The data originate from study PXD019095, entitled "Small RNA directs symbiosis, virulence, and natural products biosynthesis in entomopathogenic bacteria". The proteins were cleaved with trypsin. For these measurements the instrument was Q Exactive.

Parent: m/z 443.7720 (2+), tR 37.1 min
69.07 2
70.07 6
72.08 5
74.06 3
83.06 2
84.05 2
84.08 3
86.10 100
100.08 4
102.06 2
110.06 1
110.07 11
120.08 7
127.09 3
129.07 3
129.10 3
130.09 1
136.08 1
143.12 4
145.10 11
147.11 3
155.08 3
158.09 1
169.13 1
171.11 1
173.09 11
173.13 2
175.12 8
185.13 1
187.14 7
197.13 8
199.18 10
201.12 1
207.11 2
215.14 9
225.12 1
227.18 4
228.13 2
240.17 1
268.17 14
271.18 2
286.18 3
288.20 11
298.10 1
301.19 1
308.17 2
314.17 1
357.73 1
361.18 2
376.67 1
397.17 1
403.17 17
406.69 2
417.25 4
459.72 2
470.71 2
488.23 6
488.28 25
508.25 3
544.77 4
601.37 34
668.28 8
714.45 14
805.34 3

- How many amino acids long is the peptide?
  The peptide is 8 residues long.

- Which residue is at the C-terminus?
  The residue is arginine (R).

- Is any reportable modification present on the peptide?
  No modifications to list.

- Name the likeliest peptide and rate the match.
  ATILAEIR
Confidence: 0.99
Also possible: nothing close

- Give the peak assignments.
  86.10 -> immonium L/I | 601.37 -> y5 | 488.28 -> y4 | 714.45 -> y6 | 268.17 -> b3-H2O | 288.20 -> y2 | 173.09 -> b2 | 145.10 -> a2 | 199.18 -> IL-CO internal | 215.14 -> TI internal | 175.12 -> y1 | 197.13 -> TI-H2O internal | 187.14 -> TI-CO internal | 417.25 -> y3 | 227.18 -> IL internal | 155.08 -> b2-H2O | 74.06 -> immonium T | 286.18 -> b3 | 84.05 -> immonium E-H2O | 271.18 -> y2-NH3 | 102.06 -> immonium E | 185.13 -> LA internal | 301.19 -> y5²⁺ | 357.73 -> y6²⁺ | 158.09 -> y1-NH3 | 314.17 -> LAE internal

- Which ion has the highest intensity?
  The peak at m/z 86.10 belongs to immonium L/I, i.e. the immonium ion of leucine or isoleucine.